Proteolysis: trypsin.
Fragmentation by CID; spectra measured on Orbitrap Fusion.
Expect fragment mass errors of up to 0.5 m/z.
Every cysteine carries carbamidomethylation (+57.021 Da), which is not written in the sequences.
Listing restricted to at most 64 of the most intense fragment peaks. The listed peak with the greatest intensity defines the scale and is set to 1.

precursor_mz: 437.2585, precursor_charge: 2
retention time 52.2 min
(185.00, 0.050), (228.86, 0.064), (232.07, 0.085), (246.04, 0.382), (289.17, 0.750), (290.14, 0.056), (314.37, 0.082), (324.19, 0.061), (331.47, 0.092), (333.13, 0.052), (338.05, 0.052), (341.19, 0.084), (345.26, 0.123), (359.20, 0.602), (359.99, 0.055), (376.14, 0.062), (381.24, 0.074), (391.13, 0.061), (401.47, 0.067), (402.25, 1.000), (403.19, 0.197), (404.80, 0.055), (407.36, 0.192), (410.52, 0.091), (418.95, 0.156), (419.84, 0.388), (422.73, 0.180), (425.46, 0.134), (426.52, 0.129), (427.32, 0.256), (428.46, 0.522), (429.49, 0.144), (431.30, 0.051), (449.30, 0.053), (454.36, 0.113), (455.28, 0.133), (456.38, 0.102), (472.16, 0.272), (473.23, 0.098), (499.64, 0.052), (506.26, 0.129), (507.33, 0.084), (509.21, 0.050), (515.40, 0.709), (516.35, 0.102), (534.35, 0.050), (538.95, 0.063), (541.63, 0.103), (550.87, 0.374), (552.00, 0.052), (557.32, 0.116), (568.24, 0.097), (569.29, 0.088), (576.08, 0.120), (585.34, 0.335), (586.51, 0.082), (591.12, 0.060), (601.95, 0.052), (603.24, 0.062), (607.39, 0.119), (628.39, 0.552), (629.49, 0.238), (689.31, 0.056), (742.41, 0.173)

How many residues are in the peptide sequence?
Number of residues: 8.

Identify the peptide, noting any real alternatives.
MNLLLGGR
Match confidence: 99%

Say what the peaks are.
402.25 -> y4, 289.17 -> y3, 515.40 -> y5, 359.20 -> b3, 628.39 -> y6, 428.46 -> precursor-H2O²⁺, 246.04 -> b2, 585.34 -> b5, 472.16 -> b4, 629.49 -> y6 M+1, 403.19 -> y4 M+1, 742.41 -> y7, 455.28 -> b4-NH3, 557.32 -> a5, 516.35 -> y5 M+1, 473.23 -> b4 M+1, 568.24 -> b5-NH3, 232.07 -> y2, 341.19 -> b3-H2O, 586.51 -> b5 M+1

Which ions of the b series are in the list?
b2, b3, b4 and b5.

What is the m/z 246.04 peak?
For m/z 246.04, the assignment is b2: the first 2 residues (MN), charge 1+.

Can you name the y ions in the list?
y2, y3, y4, y5, y6 and y7.